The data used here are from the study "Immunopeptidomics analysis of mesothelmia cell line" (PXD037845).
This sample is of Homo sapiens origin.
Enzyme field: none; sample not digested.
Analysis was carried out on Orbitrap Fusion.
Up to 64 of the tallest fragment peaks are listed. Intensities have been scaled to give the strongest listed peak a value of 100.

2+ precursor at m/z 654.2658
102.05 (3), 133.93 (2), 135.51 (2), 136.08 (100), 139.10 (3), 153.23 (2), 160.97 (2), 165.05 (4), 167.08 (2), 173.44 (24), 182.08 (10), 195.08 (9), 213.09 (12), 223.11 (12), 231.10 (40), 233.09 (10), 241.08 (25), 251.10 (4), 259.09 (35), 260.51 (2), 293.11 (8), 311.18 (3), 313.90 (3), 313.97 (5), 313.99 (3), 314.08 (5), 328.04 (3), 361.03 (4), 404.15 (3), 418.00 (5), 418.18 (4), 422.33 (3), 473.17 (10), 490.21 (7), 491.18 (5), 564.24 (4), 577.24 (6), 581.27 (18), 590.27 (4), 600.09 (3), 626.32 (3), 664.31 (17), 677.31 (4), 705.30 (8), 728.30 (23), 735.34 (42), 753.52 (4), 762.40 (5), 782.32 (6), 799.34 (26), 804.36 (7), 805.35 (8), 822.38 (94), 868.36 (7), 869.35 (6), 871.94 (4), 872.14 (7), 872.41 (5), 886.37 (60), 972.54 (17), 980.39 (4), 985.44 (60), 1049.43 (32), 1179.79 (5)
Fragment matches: 102.05 is a1; 136.08 is imm. Y; 182.08 is y1; 223.11 is internal YS-CO; 231.10 is a2; 233.09 is internal YS-H2O; 241.08 is b2-H2O; 251.10 is internal YS; 259.09 is b2; 293.11 is y2-NH3; 404.15 is b3-H2O; 490.21 is internal AM[+15.9949]RD; 491.18 is b4-H2O; 564.24 is y4-NH3; 581.27 is y4; 664.31 is y5-CH4SO; 728.30 is y5; 735.34 is y6-CH4SO; 782.32 is y6-NH3; 799.34 is y6; 822.38 is y7-CH4SO; 868.36 is y7-H2O; 869.35 is y7-NH3; 886.37 is y7; 980.39 is b8-H2O; 985.44 is y8-CH4SO; 1049.43 is y8
Plausible peptides:
#1 EEYSAM[+15.9949]RDQY (99%)
Calculated mass: 1306.5136 Da
Residues the ladder does not order: R7-Q9